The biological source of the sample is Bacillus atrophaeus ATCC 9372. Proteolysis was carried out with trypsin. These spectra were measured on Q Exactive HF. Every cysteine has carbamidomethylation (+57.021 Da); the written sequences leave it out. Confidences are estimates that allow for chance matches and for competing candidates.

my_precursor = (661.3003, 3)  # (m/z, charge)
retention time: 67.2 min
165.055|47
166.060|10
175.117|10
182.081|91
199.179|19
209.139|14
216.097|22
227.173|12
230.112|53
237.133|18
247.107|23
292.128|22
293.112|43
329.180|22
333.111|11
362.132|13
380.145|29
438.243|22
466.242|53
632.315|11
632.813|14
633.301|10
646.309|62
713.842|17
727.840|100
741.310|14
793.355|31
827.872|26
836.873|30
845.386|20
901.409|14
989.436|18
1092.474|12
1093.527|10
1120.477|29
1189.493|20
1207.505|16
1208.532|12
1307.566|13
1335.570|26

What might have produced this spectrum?
TQVHPWEREQYMSQY
Certainty: 0.99

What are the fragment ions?
727.840 -> b11++, 182.081 -> y1, 646.309 -> b10++, 230.112 -> b2, 466.242 -> b4, 293.112 -> y2-NH3, 793.355 -> b12++, 836.873 -> b13++, 380.145 -> y3-NH3, 827.872 -> b13-H2O++, 329.180 -> b3, 216.097 -> SQ internal, 438.243 -> a4, 292.128 -> y2-H2O, 237.133 -> VH internal, 209.139 -> VH-CO internal

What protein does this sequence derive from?
Glutamine synthetase (BATR1942_06540, A0ABM5LWZ5), residues 430 to 444.

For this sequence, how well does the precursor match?
The calculated value is m/z 661.3002, and the resulting error is +0.1 ppm.